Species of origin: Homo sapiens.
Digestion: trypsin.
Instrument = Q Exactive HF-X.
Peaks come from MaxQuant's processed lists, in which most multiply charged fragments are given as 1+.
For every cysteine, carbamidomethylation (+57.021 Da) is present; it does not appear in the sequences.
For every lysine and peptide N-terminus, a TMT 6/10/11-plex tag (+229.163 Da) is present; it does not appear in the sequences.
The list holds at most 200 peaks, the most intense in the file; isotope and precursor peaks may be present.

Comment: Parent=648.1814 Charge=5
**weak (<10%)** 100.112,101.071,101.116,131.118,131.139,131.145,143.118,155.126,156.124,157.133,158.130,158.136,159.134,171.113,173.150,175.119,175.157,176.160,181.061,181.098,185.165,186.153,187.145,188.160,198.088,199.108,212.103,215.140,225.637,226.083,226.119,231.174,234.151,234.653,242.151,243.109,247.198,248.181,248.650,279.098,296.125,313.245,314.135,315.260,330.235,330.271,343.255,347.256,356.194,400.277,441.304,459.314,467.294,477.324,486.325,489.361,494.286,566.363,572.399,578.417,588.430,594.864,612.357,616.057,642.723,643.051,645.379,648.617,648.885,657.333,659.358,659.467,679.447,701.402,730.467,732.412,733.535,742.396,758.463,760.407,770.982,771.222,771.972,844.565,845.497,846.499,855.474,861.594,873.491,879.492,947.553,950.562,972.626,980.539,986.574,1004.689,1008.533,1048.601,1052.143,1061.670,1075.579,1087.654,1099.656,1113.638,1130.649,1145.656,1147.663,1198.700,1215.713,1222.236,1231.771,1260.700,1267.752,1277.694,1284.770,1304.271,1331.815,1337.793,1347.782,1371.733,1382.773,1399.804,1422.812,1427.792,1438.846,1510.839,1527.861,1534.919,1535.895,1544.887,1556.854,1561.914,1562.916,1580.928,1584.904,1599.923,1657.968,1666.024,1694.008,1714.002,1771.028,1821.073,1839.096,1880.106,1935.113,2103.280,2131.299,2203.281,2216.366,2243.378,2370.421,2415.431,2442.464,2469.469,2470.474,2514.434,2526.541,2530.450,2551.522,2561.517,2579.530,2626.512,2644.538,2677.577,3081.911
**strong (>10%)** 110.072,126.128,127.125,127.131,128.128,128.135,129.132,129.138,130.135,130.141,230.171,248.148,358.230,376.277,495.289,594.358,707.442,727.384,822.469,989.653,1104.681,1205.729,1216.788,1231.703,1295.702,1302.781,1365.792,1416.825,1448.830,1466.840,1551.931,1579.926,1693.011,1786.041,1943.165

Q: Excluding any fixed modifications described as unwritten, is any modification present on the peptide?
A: No, none.

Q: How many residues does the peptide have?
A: It has 20 residues.

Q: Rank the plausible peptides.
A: QHVIDGEKTIIQNPTDQQKK
Probability correct: 99%

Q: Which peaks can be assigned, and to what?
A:
* 376.277 = y1 +K
* 733.535 = y2 +K
* 861.594 = y3 +Q
* 989.653 = y4 +Q
* 1104.681 = y5 +D
* 1205.729 = y6 +T
* 1302.781 = y7 +P
* 1416.825 = y8 +N
* 1544.887 = y9 +Q
* 1657.968 = y10 +I
* 2415.431 = y15
* 2530.450 = y16 +D
* 358.230 = b1 +Q
* 495.289 = b2 +H
* 248.148 = b2(2+)
* 594.358 = b3 +V
* 707.442 = b4 +I
* 822.469 = b5 +D
* 879.492 = b6 +G
* 1008.533 = b7 +E
* 1365.792 = b8 +K
* 1466.840 = b9 +T
* 1579.926 = b10 +I
* 1693.011 = b11 +I
* 1821.073 = b12 +Q
* 1935.113 = b13 +N
* 844.565 = y3-NH3
* 972.626 = y4-NH3
* 1087.654 = y5-NH3
* 1284.770 = y7-H2O
* 1399.804 = y8-NH3
* 1527.861 = y9-NH3
* 2626.512 = y17-NH3
* 1347.782 = b8-H2O
* 1448.830 = b9-H2O
* 1561.914 = b10-H2O
* 330.235 = a1
* 467.294 = a2
* 566.363 = a3
* 679.447 = a4
* 980.539 = a7
* 1337.793 = a8
* 1438.846 = a9
* 1551.931 = a10
* 171.113 = internal PT-CO
* 181.098 = internal PT-H2O
* 187.145 = internal TI-CO
* 199.108 = internal PT
* 212.103 = internal NP
* 215.140 = internal TI
* 242.151 = internal IQ
* 243.109 = internal QN
* 296.125 = internal PTD-H2O
* 314.135 = internal PTD
* 356.194 = internal IQN
* 441.304 = internal KT-H2O
* 459.314 = internal KT
* 486.325 = internal QK
* 572.399 = internal KTI
* 645.379 = internal GEKT
* 659.358 = internal DGEK
* 101.071 = Imm-Q
* 110.072 = Imm-H
* 230.171 = intact tag
* 126.128 = reporter
* 127.125 = reporter
* 127.131 = reporter
* 128.128 = reporter
* 128.135 = reporter
* 129.132 = reporter
* 129.138 = reporter
* 130.135 = reporter
* 130.141 = reporter
* 131.139 = reporter
* 131.145 = reporter
* 231.174 = intact tag isotope
* 248.650 = b2(2+) isotope
* 1562.916 = b10-H2O isotope
* 1580.928 = b10 isotope
* 1694.008 = b11 isotope